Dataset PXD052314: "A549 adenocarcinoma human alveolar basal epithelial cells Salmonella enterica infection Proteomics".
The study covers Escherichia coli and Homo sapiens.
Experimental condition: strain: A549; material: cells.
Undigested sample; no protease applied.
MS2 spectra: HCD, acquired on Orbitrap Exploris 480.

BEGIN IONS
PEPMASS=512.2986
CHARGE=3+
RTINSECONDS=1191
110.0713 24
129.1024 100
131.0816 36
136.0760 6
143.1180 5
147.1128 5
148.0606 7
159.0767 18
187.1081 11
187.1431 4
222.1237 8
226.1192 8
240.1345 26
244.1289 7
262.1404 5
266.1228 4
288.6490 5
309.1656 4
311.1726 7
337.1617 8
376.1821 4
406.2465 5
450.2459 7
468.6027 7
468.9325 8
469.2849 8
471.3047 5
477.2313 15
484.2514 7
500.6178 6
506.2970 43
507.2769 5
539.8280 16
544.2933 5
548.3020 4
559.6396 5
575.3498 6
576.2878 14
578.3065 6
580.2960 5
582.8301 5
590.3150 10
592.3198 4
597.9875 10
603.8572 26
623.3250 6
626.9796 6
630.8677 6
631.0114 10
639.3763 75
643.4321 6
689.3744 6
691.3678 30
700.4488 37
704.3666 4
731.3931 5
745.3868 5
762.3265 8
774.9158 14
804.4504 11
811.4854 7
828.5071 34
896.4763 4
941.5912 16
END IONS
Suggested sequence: EKAGAHLQGGAKRVI (0.99)
PTMs: none; Molecular formula: C66H115N23O19; Calculated mass: 1533.8740 Da; Error: +0.0 ppm; Matched intensity: 47%; Species: Homo sapiens
Peak assignments: {"110.0713": "imm. H", "240.1345": "b2-18", "288.6490": "b6-18^2+", "311.1726": "b3-18", "337.1617": "int AGAH", "406.2465": "y8-17^2+", "450.2459": "int AHLQ", "469.2849": "y14^3+", "471.3047": "y9^2+", "506.2970": "precursor-18^3+", "539.8280": "y10^2+", "575.3498": "y11^2+", "576.2878": "b6-18", "603.8572": "y12^2+", "630.8677": "y13-17^2+", "639.3763": "y13^2+", "643.4321": "y6", "689.3744": "b7-18", "700.4488": "y7", "811.4854": "y8-17", "828.5071": "y8", "941.5912": "y9"}
Probably co-isolated: SAVDKSTGKENKITITNDK [z=4] - y1 147.1128, b2 159.0767, y2 262.1404, y3 376.1821, y4 477.2313, y5 590.3150, y6 691.3678, y7 804.4504